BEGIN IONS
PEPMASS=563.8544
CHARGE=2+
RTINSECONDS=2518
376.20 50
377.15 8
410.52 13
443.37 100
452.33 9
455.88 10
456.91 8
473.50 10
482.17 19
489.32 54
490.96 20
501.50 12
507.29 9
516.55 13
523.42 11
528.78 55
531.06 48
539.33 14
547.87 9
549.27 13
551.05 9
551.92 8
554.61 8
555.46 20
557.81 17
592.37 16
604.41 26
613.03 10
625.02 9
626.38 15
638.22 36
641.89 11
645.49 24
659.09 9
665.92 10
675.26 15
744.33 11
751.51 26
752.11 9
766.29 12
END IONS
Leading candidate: LGAPLADIK(+229.16), 99%
Modifications: a TMT 6/10/11-plex tag on K9
Molecular formula: C49[13C]4H92N11[15N]O14
Theoretical neutral mass: 1125.6960 Da
Explained intensity: 43%
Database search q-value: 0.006
From protein: Interferon gamma inducible protein 47 (Ifi47, Q99M59)
Protein's organism: Mus musculus
Labelled peaks: 376.20 y1, 377.15 y1 13C, 443.37 y6(2+), 452.33 b5, 489.32 y2, 523.42 b6, 604.41 y3, 638.22 b7, 675.26 y4, 751.51 b8

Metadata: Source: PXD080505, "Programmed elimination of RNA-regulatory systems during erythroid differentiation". Organisms in this study: Homo sapiens and Mus musculus. The study asks how the CTLH (GID) ubiquitin ligase complex, directed by YPEL5, eliminates RNA-regulatory proteins during late erythropoiesis. These runs are the 12 basic reversed-phase fractions of one TMT-multiplexed proteomics experiment on sorted blood reticulocytes, apparently comparing mice deficient in UBE2H or MAEA (CTLH pathway components) with controls. Conditions of this sample: material: sorted blood reticulocytes; method: TMT multiplexed, SPS-MS3 with FAIMS; fraction: BPRP fraction 02. Digested with trypsin. Peptide fragmentation: CID. Expect fragment mass errors of up to 0.5 m/z.